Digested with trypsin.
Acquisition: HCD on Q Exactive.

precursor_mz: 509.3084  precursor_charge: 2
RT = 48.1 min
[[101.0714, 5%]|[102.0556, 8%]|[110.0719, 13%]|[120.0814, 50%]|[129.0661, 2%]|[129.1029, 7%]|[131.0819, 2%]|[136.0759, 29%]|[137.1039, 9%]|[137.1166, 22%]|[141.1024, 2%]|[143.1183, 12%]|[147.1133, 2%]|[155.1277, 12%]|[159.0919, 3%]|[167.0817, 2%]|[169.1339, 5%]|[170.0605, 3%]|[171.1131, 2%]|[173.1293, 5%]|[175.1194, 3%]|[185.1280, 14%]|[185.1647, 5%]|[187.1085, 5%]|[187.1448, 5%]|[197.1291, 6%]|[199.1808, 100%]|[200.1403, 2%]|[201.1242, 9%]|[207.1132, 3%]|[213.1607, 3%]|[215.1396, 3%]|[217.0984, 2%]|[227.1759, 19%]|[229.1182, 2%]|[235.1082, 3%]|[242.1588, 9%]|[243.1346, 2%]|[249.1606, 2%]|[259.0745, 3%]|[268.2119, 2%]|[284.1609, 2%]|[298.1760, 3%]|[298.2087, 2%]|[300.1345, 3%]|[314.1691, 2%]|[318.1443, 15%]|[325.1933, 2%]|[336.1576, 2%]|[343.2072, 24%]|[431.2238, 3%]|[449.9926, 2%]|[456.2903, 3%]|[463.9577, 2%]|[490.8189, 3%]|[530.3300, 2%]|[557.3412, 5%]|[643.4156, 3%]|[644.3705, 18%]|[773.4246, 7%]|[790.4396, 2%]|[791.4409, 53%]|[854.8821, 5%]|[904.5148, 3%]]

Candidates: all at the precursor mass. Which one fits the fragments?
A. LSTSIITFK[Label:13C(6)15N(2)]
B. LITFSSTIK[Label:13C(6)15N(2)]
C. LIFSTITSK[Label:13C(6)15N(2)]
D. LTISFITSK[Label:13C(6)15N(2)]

Choice C (LIFSTITSK[Label:13C(6)15N(2)]). Matches among the b and y ions: 3 for A, 6 for B, 9 for C and 6 for D.

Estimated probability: 99%
Fragment assignments:
120.0814  immonium F
137.1166  y1-H2O
155.1277  y1
187.1448  internal TI-CO
197.1291  internal TI-H2O
199.1808  a2
207.1132  internal FS-CO
215.1396  internal TI
217.0984  internal FS-H2O
227.1759  b2
235.1082  internal FS
242.1588  y2
318.1443  internal FST-H2O
325.1933  y3-H2O
336.1576  internal FST
343.2072  y3
456.2903  y4
557.3412  y5
644.3705  y6
773.4246  y7-H2O
791.4409  y7
904.5148  y8